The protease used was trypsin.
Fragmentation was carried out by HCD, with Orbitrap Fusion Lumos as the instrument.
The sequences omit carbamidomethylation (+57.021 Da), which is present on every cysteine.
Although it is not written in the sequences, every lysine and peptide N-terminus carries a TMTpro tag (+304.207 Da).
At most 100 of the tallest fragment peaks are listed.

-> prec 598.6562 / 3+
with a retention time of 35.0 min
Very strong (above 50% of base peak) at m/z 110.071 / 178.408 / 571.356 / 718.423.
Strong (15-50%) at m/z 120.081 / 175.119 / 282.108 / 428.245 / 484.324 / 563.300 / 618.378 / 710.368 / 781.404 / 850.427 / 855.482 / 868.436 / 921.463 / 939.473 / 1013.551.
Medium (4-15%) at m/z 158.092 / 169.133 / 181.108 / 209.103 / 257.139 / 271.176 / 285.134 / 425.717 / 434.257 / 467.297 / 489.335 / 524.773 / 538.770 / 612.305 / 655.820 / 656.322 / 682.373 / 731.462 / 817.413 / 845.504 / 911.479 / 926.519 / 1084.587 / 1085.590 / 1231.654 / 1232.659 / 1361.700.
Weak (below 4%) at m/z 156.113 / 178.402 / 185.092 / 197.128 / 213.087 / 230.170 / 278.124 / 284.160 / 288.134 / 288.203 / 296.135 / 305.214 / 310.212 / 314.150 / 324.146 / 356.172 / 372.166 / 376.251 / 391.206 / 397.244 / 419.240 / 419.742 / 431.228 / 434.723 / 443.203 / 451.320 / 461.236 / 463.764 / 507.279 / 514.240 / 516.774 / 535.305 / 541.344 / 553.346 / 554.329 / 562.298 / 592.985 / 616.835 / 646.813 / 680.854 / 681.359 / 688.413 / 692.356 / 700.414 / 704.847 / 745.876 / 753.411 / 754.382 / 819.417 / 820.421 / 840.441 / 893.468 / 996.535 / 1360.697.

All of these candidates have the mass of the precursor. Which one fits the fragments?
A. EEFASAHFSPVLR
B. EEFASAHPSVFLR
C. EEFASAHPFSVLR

Answer: A (EEFASAHFSPVLR).

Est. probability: 99%
Fragment matches:
y6	718.42
imm. H	110.07
y5	571.36
b2	563.30
b6	939.47
b3	710.37
y7	855.48
b5	868.44
b4	781.40
y1	175.12
y4	484.32
imm. F	120.08
y7²⁺	428.25
b5-H2O	850.43
b6-H2O	921.46
y9	1013.55
b1	434.26
b7²⁺	538.77
int(HF)	285.13
y10 M+1	1085.59
y8	926.52
y10	1084.59
b9²⁺ M+1	656.32
int(HF-CO)	257.14
a6	911.48
y4-NH3	467.30
y2-NH3	271.18
a3	682.37
y12 M+1	1361.70
b9²⁺	655.82
int(AH)	209.10
b8²⁺	612.31
int(PV-CO)	169.13
y11	1231.65
y1-NH3	158.09
int(AH-CO)	181.11
y6-H2O	700.41
y12	1360.70
a5	840.44
y5-NH3	554.33
a2	535.31
int(SPV)	284.16
int(SAH)	296.14
a4	753.41
y2	288.20
intact tag	305.21
int(PV)	197.13
precursor-NH3³⁺	592.99
y5-H2O	553.35
int(HFS)	372.17
int(PVL)	310.21
y12²⁺ M+1	681.36
y8²⁺	463.76
y7-H2O²⁺ M+1	419.74
y9²⁺	507.28
y7-H2O²⁺	419.24
int(SP)	185.09
y12²⁺	680.85
int(SAH-H2O)	278.12
b3-H2O	692.36
b9-H2O²⁺	646.81
int(AHF)	356.17
int(SPVL)	397.24
int(SAHF)	443.20
int(FSPV)	431.23